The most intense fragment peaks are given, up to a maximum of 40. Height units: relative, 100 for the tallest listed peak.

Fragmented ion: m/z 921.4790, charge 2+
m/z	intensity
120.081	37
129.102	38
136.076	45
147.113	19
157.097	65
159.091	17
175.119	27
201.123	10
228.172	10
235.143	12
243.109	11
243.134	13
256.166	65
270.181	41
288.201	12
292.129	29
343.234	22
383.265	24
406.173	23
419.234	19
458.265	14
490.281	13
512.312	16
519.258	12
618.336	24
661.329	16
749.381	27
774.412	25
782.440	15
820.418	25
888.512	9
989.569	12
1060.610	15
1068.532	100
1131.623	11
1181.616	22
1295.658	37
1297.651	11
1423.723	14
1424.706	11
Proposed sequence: (carb)-LVYQNIFTAMQAMIR
How sure: secure
Not ruled out: nothing close
PTMs: carbamylation on the N-terminus
Monoisotopic mass: 1840.9328 Da
Mass error: +5.8 ppm
Stretches of unproven order: Y3-Q4, F7-T8, A12-M13
Labelled peaks: 1068.532 y9, 256.166 b2, 157.097 b1, 136.076 imm Y, 129.102 a1, 1295.658 y11, 120.081 imm F, 292.129 int(YQ), 175.119 y1, 749.381 y6, 820.418 y7, 774.412 b6, 618.336 y5, 406.173 int(YQN), 1181.616 y10, 661.329 b5, 490.281 y4, 288.201 y2, 519.258 int(YQNI), 243.109 int(QN), 228.172 a2

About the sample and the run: Sampled organism(s): Homo sapiens. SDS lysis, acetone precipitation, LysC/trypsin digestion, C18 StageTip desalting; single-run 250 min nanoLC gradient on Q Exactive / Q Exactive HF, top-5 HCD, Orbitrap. The digestion used trypsin. The technique used to fragment the peptides was HCD.